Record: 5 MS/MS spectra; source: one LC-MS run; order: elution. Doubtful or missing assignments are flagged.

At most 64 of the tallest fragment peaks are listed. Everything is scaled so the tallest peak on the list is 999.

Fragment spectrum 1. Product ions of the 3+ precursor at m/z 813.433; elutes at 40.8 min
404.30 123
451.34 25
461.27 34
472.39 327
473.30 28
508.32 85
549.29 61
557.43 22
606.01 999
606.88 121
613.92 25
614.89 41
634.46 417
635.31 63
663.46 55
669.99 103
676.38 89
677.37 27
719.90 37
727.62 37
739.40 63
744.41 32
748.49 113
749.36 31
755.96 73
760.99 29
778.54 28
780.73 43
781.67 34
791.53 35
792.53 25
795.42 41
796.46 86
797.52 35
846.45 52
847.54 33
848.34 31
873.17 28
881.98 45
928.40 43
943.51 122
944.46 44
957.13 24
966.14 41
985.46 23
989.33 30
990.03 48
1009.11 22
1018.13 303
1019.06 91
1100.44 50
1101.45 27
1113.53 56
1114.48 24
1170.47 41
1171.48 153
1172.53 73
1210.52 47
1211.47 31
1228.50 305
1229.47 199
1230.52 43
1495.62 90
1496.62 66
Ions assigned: none made
Match: not identified
Observed mass: 2437.277 Da

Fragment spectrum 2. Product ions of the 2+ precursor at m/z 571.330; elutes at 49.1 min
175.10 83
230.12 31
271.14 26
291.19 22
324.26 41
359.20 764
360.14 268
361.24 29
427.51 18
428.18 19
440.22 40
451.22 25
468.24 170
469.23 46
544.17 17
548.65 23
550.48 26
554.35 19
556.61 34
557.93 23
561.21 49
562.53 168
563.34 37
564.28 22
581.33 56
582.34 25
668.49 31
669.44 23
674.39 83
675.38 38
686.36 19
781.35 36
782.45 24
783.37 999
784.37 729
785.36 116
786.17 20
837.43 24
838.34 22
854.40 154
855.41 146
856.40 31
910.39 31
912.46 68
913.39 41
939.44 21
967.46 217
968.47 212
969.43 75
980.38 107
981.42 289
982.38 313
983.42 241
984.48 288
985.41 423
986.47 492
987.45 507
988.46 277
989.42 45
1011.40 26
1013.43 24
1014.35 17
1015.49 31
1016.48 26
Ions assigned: 175.10 is y1+, 271.14 is y2-NH3+, 359.20 is y3+, 360.14 is y3+ 13C, 440.22 is a1+, 468.24 is b1+, 469.23 is b1+ 13C, 561.21 is y5+, 562.53 is p-H2O++, 581.33 is b2+, 582.34 is b2+ 13C, 668.49 is b3+, 674.39 is y6+, 675.38 is y6+ 13C, 783.37 is b4+, 854.40 is b5+, 967.46 is b6+
Match: (+304.21)-YISDALR
ID confidence: 80%
Observed mass: 1140.645 Da

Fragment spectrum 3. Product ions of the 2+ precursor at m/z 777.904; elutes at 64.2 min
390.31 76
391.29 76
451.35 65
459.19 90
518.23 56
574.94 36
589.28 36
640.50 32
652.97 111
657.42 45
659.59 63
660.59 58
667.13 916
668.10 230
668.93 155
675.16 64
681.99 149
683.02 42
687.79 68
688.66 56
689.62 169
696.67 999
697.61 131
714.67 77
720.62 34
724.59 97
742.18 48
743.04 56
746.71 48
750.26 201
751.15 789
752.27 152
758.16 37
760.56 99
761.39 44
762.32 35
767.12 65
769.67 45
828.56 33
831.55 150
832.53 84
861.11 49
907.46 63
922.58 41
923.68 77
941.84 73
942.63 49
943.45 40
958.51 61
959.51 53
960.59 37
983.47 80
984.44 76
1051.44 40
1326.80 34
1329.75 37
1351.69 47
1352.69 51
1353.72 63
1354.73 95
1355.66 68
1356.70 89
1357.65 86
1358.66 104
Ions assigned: none made
Match: none found
Observed mass: 1553.793 Da

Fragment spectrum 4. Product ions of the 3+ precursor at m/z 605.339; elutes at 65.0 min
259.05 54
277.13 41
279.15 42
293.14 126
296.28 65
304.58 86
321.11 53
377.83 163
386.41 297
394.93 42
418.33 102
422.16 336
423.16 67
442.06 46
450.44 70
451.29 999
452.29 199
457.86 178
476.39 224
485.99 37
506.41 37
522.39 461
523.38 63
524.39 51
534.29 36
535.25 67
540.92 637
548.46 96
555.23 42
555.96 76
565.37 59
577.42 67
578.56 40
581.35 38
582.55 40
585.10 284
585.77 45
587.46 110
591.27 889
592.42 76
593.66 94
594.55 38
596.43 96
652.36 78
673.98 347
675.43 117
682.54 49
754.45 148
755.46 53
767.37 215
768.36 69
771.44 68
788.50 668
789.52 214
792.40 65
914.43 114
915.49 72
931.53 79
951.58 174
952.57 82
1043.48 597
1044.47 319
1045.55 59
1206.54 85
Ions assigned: none made
Match: no confident match
Observed mass: 1812.995 Da

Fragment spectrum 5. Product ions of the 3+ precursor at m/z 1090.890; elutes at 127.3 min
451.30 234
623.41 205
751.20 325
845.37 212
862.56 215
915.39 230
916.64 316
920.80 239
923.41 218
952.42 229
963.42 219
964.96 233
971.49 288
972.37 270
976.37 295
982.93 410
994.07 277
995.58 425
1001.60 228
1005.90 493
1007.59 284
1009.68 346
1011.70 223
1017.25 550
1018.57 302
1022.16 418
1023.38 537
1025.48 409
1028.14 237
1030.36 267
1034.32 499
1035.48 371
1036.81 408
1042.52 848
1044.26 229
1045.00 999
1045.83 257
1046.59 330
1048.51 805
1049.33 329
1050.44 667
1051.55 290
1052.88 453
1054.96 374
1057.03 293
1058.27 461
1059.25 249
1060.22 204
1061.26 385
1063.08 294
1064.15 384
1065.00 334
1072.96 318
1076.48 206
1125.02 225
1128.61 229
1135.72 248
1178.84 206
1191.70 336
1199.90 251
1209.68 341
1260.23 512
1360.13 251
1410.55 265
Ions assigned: none made
Match: no reliable match
Observed mass: 3269.648 Da

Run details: Organism(s): Homo sapiens. Conditions of this sample: material: retina (macular punch inferior to fovea); mixed in multiplex: post-mortem interval 12 h and 18 h, 7 donors; fraction: high pH fraction 23% acetonitrile. Digestion of the proteins employed trypsin. Fragmentation by CID; spectra measured on Orbitrap Eclipse. Low-resolution MS/MS; allow 0.5 m/z on fragment masses.